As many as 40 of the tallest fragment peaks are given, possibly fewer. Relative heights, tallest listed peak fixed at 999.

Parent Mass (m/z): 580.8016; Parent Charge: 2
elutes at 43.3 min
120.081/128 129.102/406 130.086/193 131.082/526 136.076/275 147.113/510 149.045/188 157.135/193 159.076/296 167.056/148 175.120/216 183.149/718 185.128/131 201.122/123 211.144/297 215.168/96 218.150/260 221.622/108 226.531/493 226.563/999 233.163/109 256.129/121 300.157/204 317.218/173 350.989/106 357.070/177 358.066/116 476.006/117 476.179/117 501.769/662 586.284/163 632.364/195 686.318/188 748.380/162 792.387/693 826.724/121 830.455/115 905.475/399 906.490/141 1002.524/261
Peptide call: SAPLC[Carbamidomethyl]SLDVAK, very high, 99%
PTMs: carbamidomethylation on C5
Molecular formula: C49H85N13O17S
Error: -1.8 ppm
Share of listed intensity explained: 58%
Bonds covered: 7 of 10
Protein: Dipeptidyl peptidase 3 (FOMPIDRAFT_1021141, S8ELQ5)
Observed mass: 1159.589 Da
Order not shown by the fragments: S1-A2, S6-D8
Ions assigned: y1-H2O 129.102 | y1-NH3 130.086 | a2 131.082 | y1 147.113 | b2 159.076 | internal-PL-CO 183.149 | y2-NH3 201.122 | internal-PL 211.144 | y2 218.150 | b3 256.129 | y3 317.218 | internal-C[Carbamidomethyl]SLD 476.179 | y9²⁺ 501.769 | y6 632.364 | internal-PLC[Carbamidomethyl]SLD 686.318 | y7 792.387 | y8 905.475 | y9 1002.524

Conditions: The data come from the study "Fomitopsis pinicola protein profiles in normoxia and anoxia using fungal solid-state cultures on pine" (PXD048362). The biological material was derived from Fomitopsis pinicola. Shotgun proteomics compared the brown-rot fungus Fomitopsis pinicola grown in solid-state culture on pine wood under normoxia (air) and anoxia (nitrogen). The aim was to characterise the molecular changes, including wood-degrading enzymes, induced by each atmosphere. Proteins were cut into peptides with trypsin. Mass spectrometer: Orbitrap Exploris 480.